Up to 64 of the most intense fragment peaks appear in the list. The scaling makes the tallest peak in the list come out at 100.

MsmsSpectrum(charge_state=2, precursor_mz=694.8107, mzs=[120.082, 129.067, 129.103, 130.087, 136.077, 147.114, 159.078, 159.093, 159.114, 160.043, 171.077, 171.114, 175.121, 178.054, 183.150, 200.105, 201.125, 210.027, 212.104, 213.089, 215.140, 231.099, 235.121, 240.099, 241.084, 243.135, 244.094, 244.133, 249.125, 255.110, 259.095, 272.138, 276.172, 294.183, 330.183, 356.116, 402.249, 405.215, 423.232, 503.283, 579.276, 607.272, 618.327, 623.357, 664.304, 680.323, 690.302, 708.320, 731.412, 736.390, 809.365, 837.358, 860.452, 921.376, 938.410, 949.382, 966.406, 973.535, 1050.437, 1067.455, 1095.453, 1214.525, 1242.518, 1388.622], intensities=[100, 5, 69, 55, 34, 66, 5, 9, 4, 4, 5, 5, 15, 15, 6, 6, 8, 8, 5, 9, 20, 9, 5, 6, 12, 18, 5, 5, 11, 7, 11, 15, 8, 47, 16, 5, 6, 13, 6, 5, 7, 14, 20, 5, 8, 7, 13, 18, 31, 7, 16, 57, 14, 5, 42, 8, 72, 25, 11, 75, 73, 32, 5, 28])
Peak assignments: 147.114 [y1] | 294.183 [y2] | 423.232 [y3] | 272.138 [b2] | 607.272 [b5] | 708.320 [b6] | 837.358 [b7] | 966.406 [b8] | 1095.453 [b9] | 1242.518 [b10] | 129.103 [y1-H2O] | 130.087 [y1-NH3] | 276.172 [y2-H2O] | 405.215 [y3-H2O] | 1214.525 [y10-H2O] | 255.110 [b2-NH3] | 690.302 [b6-H2O] | 949.382 [b8-NH3] | 579.276 [a5] | 680.323 [a6] | 809.365 [a7] | 938.410 [a8] | 1067.455 [a9] | 1388.622 [precursor] | 213.089 [int TE-H2O] | 231.099 [int TE] | 241.084 [int EE-H2O] | 249.125 [int FT] | 259.095 [int EE] | 120.082 [imm. F]
Suggested sequence: RDMGFTEEEFK
Posterior probability: 99%
Mass error: -0.7 ppm
Cleavages seen: 7 of 10
Source protein: Adenosine deaminase (ADA, P00813)
Organism: Homo sapiens
Precursor neutral mass: 1387.607 Da
Residues whose order the peaks leave open: R1-D2, M3-F5

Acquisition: Organism(s): Homo sapiens. Conditions of this sample: strain: Jurkat clone E6-1; material: cells; medium: RPMI-1640 with 10% FBS. Proteolysis: trypsin. Note that the instrument was Q Exactive. The software merged each recognised isotope cluster into one peak at charge 1.